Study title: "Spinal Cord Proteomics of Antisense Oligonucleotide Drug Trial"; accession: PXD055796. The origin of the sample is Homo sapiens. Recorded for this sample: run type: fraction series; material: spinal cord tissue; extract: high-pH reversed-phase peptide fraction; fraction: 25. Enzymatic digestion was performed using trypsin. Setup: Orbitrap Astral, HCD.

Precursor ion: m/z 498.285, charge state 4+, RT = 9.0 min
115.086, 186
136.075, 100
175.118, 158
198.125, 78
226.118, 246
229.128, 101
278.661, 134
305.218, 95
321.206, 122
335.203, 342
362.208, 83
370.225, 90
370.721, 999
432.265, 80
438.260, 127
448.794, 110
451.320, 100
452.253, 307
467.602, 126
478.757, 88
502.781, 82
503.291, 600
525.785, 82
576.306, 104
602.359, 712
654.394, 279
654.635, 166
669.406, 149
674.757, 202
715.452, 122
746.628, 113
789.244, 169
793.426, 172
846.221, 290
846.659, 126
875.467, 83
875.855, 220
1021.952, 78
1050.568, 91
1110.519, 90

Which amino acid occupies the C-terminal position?
Arginine, i.e. R.

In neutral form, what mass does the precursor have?
1989.111 Da, which is the difference m/z − 1.00728 multiplied by 4.

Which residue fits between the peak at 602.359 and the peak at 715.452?
The distance between the peaks is 113.093, which fits the residue mass of leucine or isoleucine (L/I), 113.084.

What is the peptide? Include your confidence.
(tmtpro)-HNIAYFPQIVSVAAR
Chance of being right: 0.99

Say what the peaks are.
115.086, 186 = n/a
136.075, 100 = imm Y
175.118, 158 = y1
198.125, 78 = int(PQ-CO)
226.118, 246 = int(PQ)
229.128, 101 = y2-NH3
278.661, 134 = b2++
305.218, 95 = n/a
321.206, 122 = n/a
335.203, 342 = b3++
362.208, 83 = b4-NH3++
370.225, 90 = n/a
370.721, 999 = b4++
432.265, 80 = n/a
438.260, 127 = n/a
448.794, 110 = n/a
451.320, 100 = n/a
452.253, 307 = b5++
467.602, 126 = n/a
478.757, 88 = n/a
502.781, 82 = n/a
503.291, 600 = y5
525.785, 82 = b6++
576.306, 104 = n/a
602.359, 712 = y6
654.394, 279 = n/a
654.635, 166 = n/a
669.406, 149 = b3
674.757, 202 = n/a
715.452, 122 = y7
746.628, 113 = n/a
789.244, 169 = n/a
793.426, 172 = n/a
846.221, 290 = n/a
846.659, 126 = n/a
875.467, 83 = n/a
875.855, 220 = n/a
1021.952, 78 = n/a
1050.568, 91 = b6
1110.519, 90 = n/a